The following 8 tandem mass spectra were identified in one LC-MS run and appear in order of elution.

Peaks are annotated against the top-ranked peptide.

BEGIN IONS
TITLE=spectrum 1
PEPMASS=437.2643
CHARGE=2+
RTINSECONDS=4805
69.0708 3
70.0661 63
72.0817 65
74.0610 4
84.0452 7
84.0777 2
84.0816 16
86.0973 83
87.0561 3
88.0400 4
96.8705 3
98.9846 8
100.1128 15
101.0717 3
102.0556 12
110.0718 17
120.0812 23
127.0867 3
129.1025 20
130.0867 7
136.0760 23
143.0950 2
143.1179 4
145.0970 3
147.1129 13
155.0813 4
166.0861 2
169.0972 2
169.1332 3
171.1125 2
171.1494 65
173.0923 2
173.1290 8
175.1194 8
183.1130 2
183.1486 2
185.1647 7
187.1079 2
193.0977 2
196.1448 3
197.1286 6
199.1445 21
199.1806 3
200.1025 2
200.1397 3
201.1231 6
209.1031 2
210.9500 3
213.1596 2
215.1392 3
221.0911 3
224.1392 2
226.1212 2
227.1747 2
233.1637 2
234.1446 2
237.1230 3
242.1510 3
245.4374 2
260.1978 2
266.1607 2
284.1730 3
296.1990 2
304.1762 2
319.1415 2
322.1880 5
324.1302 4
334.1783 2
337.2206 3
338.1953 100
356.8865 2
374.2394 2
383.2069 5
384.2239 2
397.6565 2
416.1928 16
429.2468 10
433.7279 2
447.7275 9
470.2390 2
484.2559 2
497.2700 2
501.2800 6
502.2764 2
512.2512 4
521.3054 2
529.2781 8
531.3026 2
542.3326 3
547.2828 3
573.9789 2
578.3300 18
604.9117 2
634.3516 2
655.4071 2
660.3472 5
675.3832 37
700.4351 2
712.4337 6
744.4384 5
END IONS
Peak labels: y1 +K (147.1129), y2 +I (260.1978), y3 +N (374.2394), y4 +F (521.3054), y5 +G (578.3300), y6 +P (675.3832), y6++ (338.1953), b2 +VV (199.1445), b3 +P (296.1990), y1-H2O (129.1025), y1-NH3 (130.0867), a2 (171.1494), int. PG-CO (127.0867), int. PG (155.0813), int. VP-CO (169.1332), int. VP (197.1286), int. GFN (319.1415), int. PGFN (416.1928), int. PGFNI (529.2781), imm P (70.0661), imm V (72.0817), imm K-NH3 (84.0816), imm L/I (86.0973), imm N (87.0561), imm F (120.0812)
Peptide call: VVPGFNIK 0.99
Molecular formula: C42H68N10O10 | Organism: Saccharomyces cerevisiae

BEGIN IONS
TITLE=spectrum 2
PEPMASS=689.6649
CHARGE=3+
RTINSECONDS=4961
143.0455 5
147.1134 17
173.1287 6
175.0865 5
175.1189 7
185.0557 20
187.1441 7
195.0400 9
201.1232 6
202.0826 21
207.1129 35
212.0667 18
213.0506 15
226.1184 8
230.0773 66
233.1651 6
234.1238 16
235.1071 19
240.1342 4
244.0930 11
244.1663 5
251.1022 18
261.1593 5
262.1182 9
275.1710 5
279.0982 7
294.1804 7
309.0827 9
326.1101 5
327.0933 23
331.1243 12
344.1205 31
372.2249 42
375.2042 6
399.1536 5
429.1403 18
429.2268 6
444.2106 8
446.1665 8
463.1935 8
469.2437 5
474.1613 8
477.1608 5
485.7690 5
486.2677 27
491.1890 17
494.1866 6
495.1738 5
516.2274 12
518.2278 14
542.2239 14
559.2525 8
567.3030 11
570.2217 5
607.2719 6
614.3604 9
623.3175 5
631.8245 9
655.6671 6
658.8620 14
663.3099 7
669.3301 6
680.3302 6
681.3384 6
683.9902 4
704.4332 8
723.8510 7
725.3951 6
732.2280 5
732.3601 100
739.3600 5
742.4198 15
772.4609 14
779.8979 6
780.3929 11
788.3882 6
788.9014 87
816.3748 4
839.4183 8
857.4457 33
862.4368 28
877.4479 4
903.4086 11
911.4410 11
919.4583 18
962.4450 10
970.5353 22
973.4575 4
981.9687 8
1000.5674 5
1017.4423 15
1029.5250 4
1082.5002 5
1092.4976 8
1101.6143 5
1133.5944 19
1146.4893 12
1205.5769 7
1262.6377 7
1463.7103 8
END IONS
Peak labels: y1 +K (147.1134), y2 +Q (275.1710), y3 +P (372.2249), y4 +N (486.2677), y5 +K (614.3604), y6 +Q (742.4198), y7 +D (857.4457), y7++ (429.2268), y8 +L (970.5353), y8++ (485.7690), y9 +Y (1133.5944), y9++ (567.3030), y10 +E (1262.6377), y10++ (631.8245), y12 +SN (1463.7103), y12++ (732.3601), y13++ +L (788.9014), y14++ +F (862.4368), y15++ +N (919.4583), b2 +DN (230.0773), b3 +N (344.1205), b4 +F (491.1890), y4-NH3 (469.2437), y6-NH3 (725.3951), y11-NH3++ (680.3302), y12-NH3++ (723.8510), y13-H2O++ (779.8979), y13-NH3++ (780.3929), b2-H2O (212.0667), b2-NH3 (213.0506), b3-H2O (326.1101), b3-NH3 (327.0933), b4-NH3 (474.1613), a2 (202.0826), a4 (463.1935), p-NH3+++ (683.9902), int. LS-CO (173.1287), int. LS (201.1232), int. PQ (226.1184), int. FL-CO (233.1651), int. NF-CO (234.1238), int. NE (244.0930), int. FL (261.1593), int. NF (262.1182), int. SNE (331.1243), int. NFL (375.2042), int. LSNE (444.2106), int. SNEY (494.1866)
Peptide call: DNNFLSNEYLDQKNPQK 0.99
Molecular formula: C89H135N25O32 | Organism: Saccharomyces cerevisiae

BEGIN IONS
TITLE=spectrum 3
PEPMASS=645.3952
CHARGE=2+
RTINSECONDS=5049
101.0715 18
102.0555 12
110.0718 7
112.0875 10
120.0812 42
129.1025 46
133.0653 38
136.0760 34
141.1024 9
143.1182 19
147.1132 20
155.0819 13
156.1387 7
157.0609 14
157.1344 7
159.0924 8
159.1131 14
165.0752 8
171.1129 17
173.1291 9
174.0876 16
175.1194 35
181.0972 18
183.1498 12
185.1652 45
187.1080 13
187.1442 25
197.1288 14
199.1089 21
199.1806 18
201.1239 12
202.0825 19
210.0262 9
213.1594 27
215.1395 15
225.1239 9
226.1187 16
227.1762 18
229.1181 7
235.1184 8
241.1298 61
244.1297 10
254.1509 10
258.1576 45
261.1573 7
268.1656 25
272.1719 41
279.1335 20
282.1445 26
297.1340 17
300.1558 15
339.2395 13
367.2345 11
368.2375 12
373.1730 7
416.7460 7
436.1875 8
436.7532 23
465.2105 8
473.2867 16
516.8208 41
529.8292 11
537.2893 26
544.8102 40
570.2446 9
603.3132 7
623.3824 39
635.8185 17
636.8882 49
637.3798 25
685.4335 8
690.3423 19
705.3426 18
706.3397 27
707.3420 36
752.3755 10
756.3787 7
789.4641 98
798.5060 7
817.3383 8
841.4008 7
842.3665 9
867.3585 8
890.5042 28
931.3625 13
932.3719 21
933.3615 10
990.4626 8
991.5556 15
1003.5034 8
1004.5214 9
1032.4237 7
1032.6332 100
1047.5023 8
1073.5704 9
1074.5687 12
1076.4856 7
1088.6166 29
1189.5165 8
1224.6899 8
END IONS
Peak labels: y1 +R (175.1194), y6 (685.4335), y9 +PHI (1032.6332), y9++ (516.8208), b2 +TR (258.1576), b7++ (416.7460), b8++ +L (473.2867), b9++ +L (529.8292), b2-NH3 (241.1298), p-NH3++ (636.8882), imm H (110.0718), imm R-NH3 (112.0875)
Peptide call: TRPHILNLLGR 0.99
Molecular formula: C57H100N20O14 | Organism: Saccharomyces cerevisiae

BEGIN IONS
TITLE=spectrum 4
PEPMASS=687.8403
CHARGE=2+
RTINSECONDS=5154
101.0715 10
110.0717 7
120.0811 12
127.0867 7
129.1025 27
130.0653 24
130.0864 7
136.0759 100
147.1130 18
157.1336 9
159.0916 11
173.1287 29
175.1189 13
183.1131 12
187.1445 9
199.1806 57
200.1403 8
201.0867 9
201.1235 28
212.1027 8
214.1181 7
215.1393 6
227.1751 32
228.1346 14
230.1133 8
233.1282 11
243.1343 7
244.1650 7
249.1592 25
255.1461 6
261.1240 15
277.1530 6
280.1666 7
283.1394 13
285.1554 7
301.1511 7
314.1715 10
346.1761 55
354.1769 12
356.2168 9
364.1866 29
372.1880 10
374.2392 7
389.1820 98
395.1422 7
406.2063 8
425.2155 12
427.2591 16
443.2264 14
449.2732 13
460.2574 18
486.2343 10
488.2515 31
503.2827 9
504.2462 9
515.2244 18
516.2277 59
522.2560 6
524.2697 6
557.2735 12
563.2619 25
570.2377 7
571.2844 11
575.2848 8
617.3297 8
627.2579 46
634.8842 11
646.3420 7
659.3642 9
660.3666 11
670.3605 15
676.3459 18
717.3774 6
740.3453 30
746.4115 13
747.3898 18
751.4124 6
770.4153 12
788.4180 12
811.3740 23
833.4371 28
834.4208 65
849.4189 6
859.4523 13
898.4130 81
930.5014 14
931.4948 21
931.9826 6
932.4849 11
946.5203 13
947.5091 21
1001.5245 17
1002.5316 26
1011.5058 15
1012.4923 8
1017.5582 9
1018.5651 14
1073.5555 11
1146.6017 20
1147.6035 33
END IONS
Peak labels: y1 +R (175.1189), y4 +M(ox)M(ox)T (570.2377), y5 +G (627.2579), y6 +L (740.3453), y7 +A (811.3740), y8 +S (898.4130), y9 +I (1011.5058), b2 +LS (201.1235), b3 +Y (364.1866), y5-CH4SO (563.2619), y6-CH4SO (676.3459), b2-H2O (183.1131), b3-H2O (346.1761), b6-H2O (617.3297), a2 (173.1287), imm Y (136.0759)
Peptide call: LSYISALGM(ox)M(ox)TR 0.99
Molecular formula: C58H99N15O19S2 | Organism: Saccharomyces cerevisiae

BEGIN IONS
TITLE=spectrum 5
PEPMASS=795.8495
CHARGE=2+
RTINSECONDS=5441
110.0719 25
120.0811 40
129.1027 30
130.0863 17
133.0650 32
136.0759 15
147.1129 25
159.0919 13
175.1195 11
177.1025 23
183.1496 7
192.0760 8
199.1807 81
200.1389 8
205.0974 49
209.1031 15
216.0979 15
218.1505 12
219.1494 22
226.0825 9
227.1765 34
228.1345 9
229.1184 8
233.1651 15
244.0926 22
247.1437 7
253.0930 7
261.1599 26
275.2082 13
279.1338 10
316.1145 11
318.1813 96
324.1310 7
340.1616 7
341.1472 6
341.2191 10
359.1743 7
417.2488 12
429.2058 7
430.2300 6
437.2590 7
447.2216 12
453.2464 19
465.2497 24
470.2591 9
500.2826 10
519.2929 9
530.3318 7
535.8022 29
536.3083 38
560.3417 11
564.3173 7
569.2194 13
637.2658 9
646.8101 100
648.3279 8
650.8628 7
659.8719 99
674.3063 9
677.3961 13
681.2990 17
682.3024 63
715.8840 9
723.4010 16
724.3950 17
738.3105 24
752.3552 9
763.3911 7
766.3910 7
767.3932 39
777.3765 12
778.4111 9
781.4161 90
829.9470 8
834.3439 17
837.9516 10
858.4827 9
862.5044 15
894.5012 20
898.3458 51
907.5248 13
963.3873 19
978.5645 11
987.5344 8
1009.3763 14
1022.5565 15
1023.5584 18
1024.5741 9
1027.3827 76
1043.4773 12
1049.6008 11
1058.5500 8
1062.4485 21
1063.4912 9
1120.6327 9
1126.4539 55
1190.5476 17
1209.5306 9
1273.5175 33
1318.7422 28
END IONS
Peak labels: y1 +K (147.1129), y2 +A (218.1505), y4 +ND (447.2216), y7 +GSM(ox) (738.3105), y8 +C(cam) (898.3458), y9 +E (1027.3827), y10 +V (1126.4539), y11 +F (1273.5175), y11++ (637.2658), b2 +GF (205.0974), b3 +L (318.1813), b4 +F (465.2497), b5 +V (564.3173), y1-H2O (129.1027), y1-NH3 (130.0863), y2-H2O (200.1389), y4-H2O (429.2058), y8-CH4SO (834.3439), y9-CH4SO (963.3873), y9-H2O (1009.3763), y10-CH4SO (1062.4485), y11-CH4SO (1209.5306), a2 (177.1025), a4 (437.2590), imm F (120.0811)
Peptide call: GFLFVEC(cam)GSM(ox)NDAK 0.99
Molecular formula: C68H103N17O23S2 | Organism: Saccharomyces cerevisiae

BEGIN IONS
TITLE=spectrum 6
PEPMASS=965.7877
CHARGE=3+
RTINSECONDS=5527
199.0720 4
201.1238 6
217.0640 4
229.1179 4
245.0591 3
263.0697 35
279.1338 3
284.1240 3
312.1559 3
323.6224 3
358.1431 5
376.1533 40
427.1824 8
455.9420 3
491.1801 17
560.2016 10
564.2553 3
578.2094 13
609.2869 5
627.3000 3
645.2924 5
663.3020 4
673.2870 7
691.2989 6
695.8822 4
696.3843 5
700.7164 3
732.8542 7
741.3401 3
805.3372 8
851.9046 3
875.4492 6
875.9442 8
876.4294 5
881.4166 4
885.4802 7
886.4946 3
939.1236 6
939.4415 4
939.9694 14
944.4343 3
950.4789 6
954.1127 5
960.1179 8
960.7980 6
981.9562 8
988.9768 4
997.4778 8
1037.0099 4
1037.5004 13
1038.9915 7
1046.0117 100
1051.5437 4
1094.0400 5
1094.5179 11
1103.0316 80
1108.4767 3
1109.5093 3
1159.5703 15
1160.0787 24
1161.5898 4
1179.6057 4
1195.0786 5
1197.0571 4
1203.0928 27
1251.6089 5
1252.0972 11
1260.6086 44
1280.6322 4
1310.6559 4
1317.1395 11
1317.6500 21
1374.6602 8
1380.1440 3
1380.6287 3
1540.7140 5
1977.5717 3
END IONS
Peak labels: y11++ (695.8822), y14++ +TEE (875.4492), y15++ +E (939.9694), y16++ +D (997.4778), y17++ +P (1046.0117), y18++ +N (1103.0316), y19++ +I (1159.5703), y20++ +S (1203.0928), y21++ +D (1260.6086), y22++ +L (1317.1395), y23++ +D (1374.6602), b2 +M(ox)D (263.0697), b3 +L (376.1533), b4 +D (491.1801), b5 +S (578.2094), b6 +I (691.2989), b7 +N (805.3372), y16-NH3++ (988.9768), y17-H2O++ (1037.0099), y17-NH3++ (1037.5004), y18-H2O++ (1094.0400), y18-NH3++ (1094.5179), y21-H2O++ (1251.6089), y21-NH3++ (1252.0972), b2-CH4SO (199.0720), b2-H2O (245.0591), b3-CH4SO (312.1559), b3-H2O (358.1431), b4-CH4SO (427.1824), b5-H2O (560.2016), b6-CH4SO (627.3000), b6-H2O (673.2870), b7-CH4SO (741.3401), a6 (663.3020), p-NH3+++ (960.1179), int. SI (201.1238), int. DL (229.1179), y11++ M+1 (696.3843), y14++ M+1 (875.9442), y19++ M+1 (1160.0787), y22++ M+1 (1317.6500)
Peptide call: M(ox)DLDSINPDETEEEFQNRVNSIRK 0.90
Molecular formula: C119H191N35O47S | Organism: Saccharomyces cerevisiae

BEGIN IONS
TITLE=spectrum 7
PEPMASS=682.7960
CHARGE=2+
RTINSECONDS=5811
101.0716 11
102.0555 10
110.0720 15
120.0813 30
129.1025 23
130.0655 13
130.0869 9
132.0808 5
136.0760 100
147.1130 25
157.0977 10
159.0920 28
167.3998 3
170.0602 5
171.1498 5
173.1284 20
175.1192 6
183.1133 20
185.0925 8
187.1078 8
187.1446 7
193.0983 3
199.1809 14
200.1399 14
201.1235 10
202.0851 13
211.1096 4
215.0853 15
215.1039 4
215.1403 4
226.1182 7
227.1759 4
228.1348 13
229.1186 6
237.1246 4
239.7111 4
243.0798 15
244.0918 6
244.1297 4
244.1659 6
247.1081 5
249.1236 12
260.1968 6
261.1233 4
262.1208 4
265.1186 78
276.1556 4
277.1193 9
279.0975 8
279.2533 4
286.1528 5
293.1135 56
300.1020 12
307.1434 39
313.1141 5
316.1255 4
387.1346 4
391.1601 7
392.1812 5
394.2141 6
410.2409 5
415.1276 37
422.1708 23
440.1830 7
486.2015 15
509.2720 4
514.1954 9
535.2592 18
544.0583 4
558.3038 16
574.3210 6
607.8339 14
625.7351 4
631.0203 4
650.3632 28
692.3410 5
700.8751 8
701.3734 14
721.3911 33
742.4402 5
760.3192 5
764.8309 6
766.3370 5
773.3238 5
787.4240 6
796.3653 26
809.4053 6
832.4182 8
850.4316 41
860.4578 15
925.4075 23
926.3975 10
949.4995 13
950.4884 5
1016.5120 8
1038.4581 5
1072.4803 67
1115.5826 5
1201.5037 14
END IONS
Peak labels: y1 +K (147.1130), y2 +C(cam) (307.1434), y3 +D (422.1708), y4 +L (535.2592), y6 +NF (796.3653), y7 +E (925.4075), y8 +F (1072.4803), b2 +YE (293.1135), b3 +F (440.1830), y1-H2O (129.1025), y1-NH3 (130.0869), b7-NH3 (926.3975), a2 (265.1186), int. FEN (391.1601), imm E (102.0555), imm F (120.0813), imm Y (136.0760)
Peptide call: YEFENFLDC(cam)K 0.99
Molecular formula: C62H85N13O20S | Organism: Saccharomyces cerevisiae

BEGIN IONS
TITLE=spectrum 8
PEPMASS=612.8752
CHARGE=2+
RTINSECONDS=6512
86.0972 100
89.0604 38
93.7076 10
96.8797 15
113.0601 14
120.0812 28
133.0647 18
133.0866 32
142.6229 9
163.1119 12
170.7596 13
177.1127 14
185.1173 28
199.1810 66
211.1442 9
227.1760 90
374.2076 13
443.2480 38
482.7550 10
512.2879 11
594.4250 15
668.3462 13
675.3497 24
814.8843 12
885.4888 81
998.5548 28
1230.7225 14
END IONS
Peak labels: y4 (512.2879), y5 +Y (675.3497), y7 +PL (885.4888), y7++ (443.2480), b2 +LI (227.1760), a2 (199.1810), int. IP (211.1442), int. PLY (374.2076), int. PLYFF (668.3462), imm L/I (86.0972), imm F (120.0812)
Peptide call: LIIPLYFFAK 0.90
Molecular formula: C65H97N11O12 | Organism: Saccharomyces cerevisiae

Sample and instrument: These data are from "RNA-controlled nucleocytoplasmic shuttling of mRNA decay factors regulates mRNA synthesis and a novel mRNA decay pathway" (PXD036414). Taxonomy: Saccharomyces cerevisiae. Protease used: trypsin. Acquisition: HCD on Q Exactive.